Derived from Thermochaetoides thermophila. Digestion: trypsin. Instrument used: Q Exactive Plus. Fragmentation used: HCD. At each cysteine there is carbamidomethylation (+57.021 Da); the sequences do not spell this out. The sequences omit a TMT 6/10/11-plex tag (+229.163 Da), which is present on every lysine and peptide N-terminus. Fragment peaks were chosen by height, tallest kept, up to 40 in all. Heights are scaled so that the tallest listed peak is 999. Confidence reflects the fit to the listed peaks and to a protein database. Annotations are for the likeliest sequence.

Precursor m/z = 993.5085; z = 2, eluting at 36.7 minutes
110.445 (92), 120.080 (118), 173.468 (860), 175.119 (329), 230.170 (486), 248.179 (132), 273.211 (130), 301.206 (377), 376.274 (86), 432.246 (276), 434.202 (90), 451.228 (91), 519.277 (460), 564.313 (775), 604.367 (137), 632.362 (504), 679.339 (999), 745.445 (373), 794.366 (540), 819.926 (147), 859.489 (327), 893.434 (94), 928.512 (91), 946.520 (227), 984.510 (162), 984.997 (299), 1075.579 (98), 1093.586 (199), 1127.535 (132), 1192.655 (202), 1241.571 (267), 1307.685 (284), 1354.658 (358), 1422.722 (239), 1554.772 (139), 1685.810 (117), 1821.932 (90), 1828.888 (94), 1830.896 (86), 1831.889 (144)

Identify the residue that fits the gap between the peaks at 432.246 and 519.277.
The gap comes to 87.031. The residue that fits is serine (S), residue mass 87.032.

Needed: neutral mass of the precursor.
1985.002 Da, the result of (m/z minus 1.00728) times 2.

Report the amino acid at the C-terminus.
That is arginine (R).

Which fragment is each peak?
y(1) +R 175.119, y(3) +FE 451.228, y(4) +I 564.313, y(5) +D 679.339, y(6) +N(+0.98) 794.366, y(7) +V 893.434, y(9) +SF 1127.535, y(10) +N 1241.571, y(11) +L 1354.658, y(13) +SI 1554.772, y(14) +M 1685.810, b(1) +A 301.206, b(2) +M 432.246, b(3) +S 519.277, b(4) +I 632.362, b(5) +L 745.445, b(6) +N 859.489, b(7) +S 946.520, b(8) +F 1093.586, b(9) +V 1192.655, b(10) +N(+0.98) 1307.685, b(11) +D 1422.722, y(3)-NH3 434.202, b(7)-H2O 928.512, b(8)-H2O 1075.579, a(1) 273.211, a(4) 604.367, precursor-H2O++ 984.510, precursor-NH3++ 984.997, imm F 120.080, tag ion 230.170

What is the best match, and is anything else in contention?
AMSILNSFVN(+0.98)DIFER
Reliability: 99%
Alternative assignments: nothing close

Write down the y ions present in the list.
y1, y3, y4, y5, y6, y7, y9, y10, y11, y13 and y14.

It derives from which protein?
Histone H2B (CTHT_0048210, G0SAY2, Chaetomium thermophilum), residues 72 to 86.

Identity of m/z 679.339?
m/z 679.339, ion y(5), the last 5 residues (DIFER), charge 1+.

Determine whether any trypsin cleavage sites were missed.
Missed sites: 0.